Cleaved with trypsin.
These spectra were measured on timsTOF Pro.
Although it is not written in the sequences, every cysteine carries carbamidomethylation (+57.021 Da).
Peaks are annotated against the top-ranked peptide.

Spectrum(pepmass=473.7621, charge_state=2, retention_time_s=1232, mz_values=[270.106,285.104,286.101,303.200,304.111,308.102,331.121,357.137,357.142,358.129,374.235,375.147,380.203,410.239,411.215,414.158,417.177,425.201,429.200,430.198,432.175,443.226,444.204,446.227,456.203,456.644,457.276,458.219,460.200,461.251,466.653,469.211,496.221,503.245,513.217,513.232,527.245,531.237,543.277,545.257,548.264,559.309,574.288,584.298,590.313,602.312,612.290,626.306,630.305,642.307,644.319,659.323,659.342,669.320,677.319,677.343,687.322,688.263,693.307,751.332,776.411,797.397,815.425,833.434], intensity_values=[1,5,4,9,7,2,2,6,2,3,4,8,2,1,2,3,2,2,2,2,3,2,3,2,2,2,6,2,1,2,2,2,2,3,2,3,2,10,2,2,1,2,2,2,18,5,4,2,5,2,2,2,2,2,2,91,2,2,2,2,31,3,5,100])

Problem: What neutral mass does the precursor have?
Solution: Evaluating 2 × (m/z − 1.00728) gives 945.510 Da.

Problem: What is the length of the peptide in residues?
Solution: Residue count: 10.

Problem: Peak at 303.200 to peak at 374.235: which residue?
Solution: The distance between the peaks is 71.035, which fits the residue mass of alanine (A), 71.037.

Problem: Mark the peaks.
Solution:
mz,ion
303.20,y3
374.24,y4
590.31,y6
677.34,y7
776.41,y8
833.43,y9
644.32,b7
457.28,y5-H2O
659.34,y7-H2O
380.20,y8-NH3++
815.43,y9-H2O
626.31,b7-H2O
286.10,int SDT-H2O
304.11,int SDT
375.15,int SDTA

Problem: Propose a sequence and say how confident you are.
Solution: IGVSDTAVGK
Match confidence: firm, 99%

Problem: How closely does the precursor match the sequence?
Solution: From the calculated m/z, 473.7638, an error of -3.7 ppm follows.

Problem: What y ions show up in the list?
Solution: y3, y4, y6, y7, y8 and y9.

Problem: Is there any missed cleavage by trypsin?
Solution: Missed sites: 0.

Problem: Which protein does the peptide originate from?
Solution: Ubiquinol-cytochrome C reductase chaperone (CCNA_01429, A0A0H3C9C4), residues 89 to 98.